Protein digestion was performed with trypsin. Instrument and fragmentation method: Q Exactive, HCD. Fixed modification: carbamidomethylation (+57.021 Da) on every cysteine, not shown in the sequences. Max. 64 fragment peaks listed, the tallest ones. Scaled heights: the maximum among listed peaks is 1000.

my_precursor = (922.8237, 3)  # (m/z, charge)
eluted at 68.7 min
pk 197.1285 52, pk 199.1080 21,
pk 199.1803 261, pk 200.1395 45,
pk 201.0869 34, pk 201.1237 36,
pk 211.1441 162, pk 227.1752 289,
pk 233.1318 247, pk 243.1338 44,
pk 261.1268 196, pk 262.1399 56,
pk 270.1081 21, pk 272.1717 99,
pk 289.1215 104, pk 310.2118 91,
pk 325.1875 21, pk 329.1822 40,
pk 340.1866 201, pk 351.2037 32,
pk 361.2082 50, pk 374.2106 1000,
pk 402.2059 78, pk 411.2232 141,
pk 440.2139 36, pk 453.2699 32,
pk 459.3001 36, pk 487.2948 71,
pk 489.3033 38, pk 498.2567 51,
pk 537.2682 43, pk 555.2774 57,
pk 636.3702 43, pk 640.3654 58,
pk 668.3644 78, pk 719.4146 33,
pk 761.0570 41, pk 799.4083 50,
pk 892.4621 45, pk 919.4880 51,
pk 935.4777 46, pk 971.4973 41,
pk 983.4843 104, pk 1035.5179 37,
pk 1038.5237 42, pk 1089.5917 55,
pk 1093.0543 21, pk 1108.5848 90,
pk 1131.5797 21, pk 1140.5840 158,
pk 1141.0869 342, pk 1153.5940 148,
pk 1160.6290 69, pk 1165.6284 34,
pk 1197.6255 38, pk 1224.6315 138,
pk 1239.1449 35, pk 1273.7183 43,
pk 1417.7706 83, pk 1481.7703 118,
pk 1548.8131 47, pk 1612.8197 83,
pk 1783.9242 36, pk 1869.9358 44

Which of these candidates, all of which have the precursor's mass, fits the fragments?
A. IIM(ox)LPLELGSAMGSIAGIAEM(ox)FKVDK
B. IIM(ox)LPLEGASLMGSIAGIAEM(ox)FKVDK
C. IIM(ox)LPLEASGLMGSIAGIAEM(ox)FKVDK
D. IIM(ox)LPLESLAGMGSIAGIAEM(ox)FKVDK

Option: C; peptide: IIM(ox)LPLEASGLMGSIAGIAEM(ox)FKVDK. b and y ions that find a matching peak: 14 for A, 14 for B, 16 for C and 14 for D.

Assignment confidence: near certain, 99%
Fragment ions: 199.1803 a2, 201.0869 internal EA, 201.1237 internal SI, 211.1441 internal LP, 227.1752 b2, 233.1318 internal IM(ox)-28, 243.1338 internal LE, 261.1268 internal IM(ox), 262.1399 y2, 310.2118 b3-64, 329.1822 internal ASGL, 340.1866 internal PLE, 361.2082 y3, 374.2106 b3, 411.2232 internal PLEA, 453.2699 internal LPLE, 459.3001 a4, 487.2948 b4, 489.3033 y4, 498.2567 internal PLEAS, 555.2774 internal PLEASG, 636.3702 y5, 919.4880 y8-64, 935.4777 y18(2+), 983.4843 y8, 1035.5179 y20(2+), 1089.5917 y10-64, 1108.5848 y22-64(2+), 1131.5797 y22-18(2+), 1140.5840 y22(2+), 1141.0869 y22(2+) M+1, 1153.5940 y10, 1160.6290 y11-64, 1224.6315 y11, 1273.7183 y12-64, 1417.7706 y14-64, 1481.7703 y14, 1548.8131 y15-64, 1612.8197 y15, 1869.9358 y18